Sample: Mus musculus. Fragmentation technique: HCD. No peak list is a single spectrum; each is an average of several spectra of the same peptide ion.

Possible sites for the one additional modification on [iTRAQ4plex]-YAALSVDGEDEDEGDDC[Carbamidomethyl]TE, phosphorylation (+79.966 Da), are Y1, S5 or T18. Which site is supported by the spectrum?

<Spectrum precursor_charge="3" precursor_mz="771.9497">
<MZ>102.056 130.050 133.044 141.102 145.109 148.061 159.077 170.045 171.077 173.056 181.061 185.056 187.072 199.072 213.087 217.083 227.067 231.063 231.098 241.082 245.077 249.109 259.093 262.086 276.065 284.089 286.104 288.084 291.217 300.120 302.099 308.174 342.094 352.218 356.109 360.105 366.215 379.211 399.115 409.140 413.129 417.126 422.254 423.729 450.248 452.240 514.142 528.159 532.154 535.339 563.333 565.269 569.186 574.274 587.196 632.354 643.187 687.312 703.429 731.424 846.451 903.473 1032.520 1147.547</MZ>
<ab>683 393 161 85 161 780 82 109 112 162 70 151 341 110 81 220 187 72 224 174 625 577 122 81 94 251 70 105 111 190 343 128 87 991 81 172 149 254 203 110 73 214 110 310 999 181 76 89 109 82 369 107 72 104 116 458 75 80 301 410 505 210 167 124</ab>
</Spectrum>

Result: site S5, [iTRAQ4plex]-YAALS[Phospho]VDGEDEDEGDDC[Carbamidomethyl]TE. b2 at 379.211, b3 at 450.248 and b4 at 563.333 can be explained by S5 but not by Y1. y2 at 249.109 and y3 at 409.140 will fit S5 but will not fit T18.

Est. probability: 99%
Assigned peaks: b3 (450.25), y1 (148.06), imm E (102.06), ED internal (245.08), y2 (249.11), b7-H3PO4 (846.45), b5-H3PO4 (632.35), b6-H3PO4 (731.42), y1-H2O (130.05), b4 (563.33), DGE internal (302.10), GE internal (187.07), b2 (379.21), DGE-H2O internal (284.09), y2-H2O (231.10), ED-CO internal (217.08), DGED internal (417.13), b8-H3PO4 (903.47), ED-H2O internal (227.07), DED internal (360.11), b9-H3PO4 (1032.52), DG internal (173.06), imm C(cam) (133.04), whole tag (145.11), b1 (308.17), b10-H3PO4 (1147.55), y3 (409.14), a3 (422.25), GDD internal (288.08), DC[Carbamidomethyl] internal (276.07), DED-H2O internal (342.09), a4 (535.34), GE-CO internal (159.08), C[Carbamidomethyl]T internal (262.09), DD internal (231.06)